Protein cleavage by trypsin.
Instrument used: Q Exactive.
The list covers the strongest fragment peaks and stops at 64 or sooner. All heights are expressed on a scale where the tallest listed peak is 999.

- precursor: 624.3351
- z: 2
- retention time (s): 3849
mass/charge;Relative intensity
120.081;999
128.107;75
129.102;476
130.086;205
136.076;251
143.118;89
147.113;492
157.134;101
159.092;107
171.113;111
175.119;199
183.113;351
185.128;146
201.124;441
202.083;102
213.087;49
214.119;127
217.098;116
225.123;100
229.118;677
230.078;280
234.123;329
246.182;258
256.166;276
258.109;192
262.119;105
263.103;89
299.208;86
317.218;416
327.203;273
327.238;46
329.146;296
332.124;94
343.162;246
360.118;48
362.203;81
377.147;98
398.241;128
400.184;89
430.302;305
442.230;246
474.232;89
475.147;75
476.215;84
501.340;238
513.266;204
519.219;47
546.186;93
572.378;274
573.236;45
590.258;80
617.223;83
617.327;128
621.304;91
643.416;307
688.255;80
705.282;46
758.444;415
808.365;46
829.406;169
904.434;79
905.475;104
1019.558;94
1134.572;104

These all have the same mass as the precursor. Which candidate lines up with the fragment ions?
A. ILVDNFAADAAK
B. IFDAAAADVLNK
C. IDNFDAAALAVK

The answer is C.

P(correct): 0.99
Matched peaks: y1 = 147.113, y2 = 246.182, y3 = 317.218, y4 = 430.302, y5 = 501.340, y6 = 572.378, y7 = 643.416, y8 = 758.444, y10 = 1019.558, y11 = 1134.572, b2 = 229.118, b3 = 343.162, y1-H2O = 129.102, y1-NH3 = 130.086, y3-H2O = 299.208, a2 = 201.124, int(AV-CO) = 143.118, int(AL-CO) = 157.134, int(AV) = 171.113, int(AL) = 185.128, int(DN-CO) = 202.083, int(AAA) = 214.119, int(DN) = 230.078, int(NF-CO) = 234.123, int(AAL) = 256.166, int(DAA) = 258.109, int(NF) = 262.119, int(FD) = 263.103, int(AAAL) = 327.203, int(DAAA) = 329.146, int(DNF) = 377.147, immonium F = 120.081